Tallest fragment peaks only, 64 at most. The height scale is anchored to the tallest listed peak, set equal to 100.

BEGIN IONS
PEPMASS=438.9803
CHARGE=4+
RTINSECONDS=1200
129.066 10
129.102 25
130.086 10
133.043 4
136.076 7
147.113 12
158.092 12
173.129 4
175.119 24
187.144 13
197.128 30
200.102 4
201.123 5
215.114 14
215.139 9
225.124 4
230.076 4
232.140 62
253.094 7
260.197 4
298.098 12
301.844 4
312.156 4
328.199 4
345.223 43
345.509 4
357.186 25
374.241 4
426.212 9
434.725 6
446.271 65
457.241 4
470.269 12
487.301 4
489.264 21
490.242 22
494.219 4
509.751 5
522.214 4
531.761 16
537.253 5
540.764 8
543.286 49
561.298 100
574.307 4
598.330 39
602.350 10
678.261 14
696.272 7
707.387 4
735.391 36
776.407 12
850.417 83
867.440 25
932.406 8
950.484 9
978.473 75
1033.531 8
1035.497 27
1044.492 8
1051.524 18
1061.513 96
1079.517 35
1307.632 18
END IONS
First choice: RAEIQHDQTLDTLGR
Match probability: 0.99
Other contenders: nothing close
Modified residues: none | Mass error: +0.4 ppm | Matched intensity: 72% | Cleavages seen: 12 of 14 | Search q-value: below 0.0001 | Protein match: Exocyst complex component Sec10 (SMACR_02777, A0A8S9A1X8) | Organism: Sordaria macrospora | Order not shown by the fragments: R1-E3
Identified fragments: 561.298 [y5]; 1061.513 [b9-H2O]; 850.417 [b7]; 978.473 [b8]; 446.271 [y4]; 232.140 [y2]; 543.286 [y5-H2O]; 345.223 [y3]; 598.330 [b5]; 735.391 [b6]; 1079.517 [b9]; 197.128 [int TL-H2O]; 357.186 [b3]; 175.119 [y1]; 1307.632 [b11]; 1051.524 [a9]; 215.114 [y2-NH3]; 187.144 [int TL-CO]; 470.269 [b4]; 158.092 [y1-NH3]; 950.484 [a8]; 215.139 [int TL]; 253.094 [int HD]; 434.725 [precursor-NH3⁴⁺]; 328.199 [y3-NH3]

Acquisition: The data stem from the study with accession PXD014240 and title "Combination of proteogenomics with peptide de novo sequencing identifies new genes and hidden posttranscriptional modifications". The sample was obtained from Sordaria macrospora. The peptides result from digestion with trypsin.